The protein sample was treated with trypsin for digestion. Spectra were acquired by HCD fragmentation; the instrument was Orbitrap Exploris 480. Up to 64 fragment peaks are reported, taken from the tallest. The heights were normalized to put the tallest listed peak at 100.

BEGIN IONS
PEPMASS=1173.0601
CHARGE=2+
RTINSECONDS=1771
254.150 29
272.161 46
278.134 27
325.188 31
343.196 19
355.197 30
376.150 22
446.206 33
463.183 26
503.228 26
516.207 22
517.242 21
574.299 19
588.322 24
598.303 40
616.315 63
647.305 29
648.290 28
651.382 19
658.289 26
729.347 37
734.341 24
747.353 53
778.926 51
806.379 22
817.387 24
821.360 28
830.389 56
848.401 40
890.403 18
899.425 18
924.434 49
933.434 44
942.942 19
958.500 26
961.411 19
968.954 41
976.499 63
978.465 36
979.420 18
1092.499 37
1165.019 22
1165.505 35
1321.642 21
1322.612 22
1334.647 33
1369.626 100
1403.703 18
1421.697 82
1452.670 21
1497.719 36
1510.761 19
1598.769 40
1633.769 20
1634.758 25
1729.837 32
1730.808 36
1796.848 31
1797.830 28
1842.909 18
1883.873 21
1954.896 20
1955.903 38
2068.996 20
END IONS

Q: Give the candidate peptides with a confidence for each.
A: VATAC(+57.02)LMTKPGGFSPDYSALSTA
P(correct): 99%
Also possible: none

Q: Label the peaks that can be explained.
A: 254.15 b3-H2O | 272.16 b3 | 278.13 y3 | 325.19 b4-H2O | 343.20 b4 | 376.15 internal-PDY | 446.21 internal-TAC(+57.02)L | 463.18 internal-SPDY | 503.23 b5 | 588.32 a6 | 598.30 b6-H2O | 616.32 b6 | 647.31 internal-PDYSAL | 729.35 b7-H2O | 747.35 b7 | 817.39 b16++ | 830.39 b8-H2O | 848.40 b8 | 890.40 b17-NH3++ | 924.43 y9 | 933.43 b18-H2O++ | 958.50 b9-H2O | 968.95 b19-H2O++ | 976.50 b9 | 1334.65 b13 | 1369.63 y14 | 1403.70 b14-H2O | 1421.70 b14 | 1497.72 y15 | 1598.77 y16 | 1633.77 b16 | 1729.84 y17 | 1796.85 b17 | 1842.91 y18 | 1883.87 b18 | 1954.90 b19 | 1955.90 b19 13C

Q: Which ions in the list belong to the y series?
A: y3, y9, y14, y15, y16, y17 and y18.

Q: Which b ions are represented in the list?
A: b3, b4, b5, b6, b7, b8, b9, b13, b14, b16, b17, b18 and b19.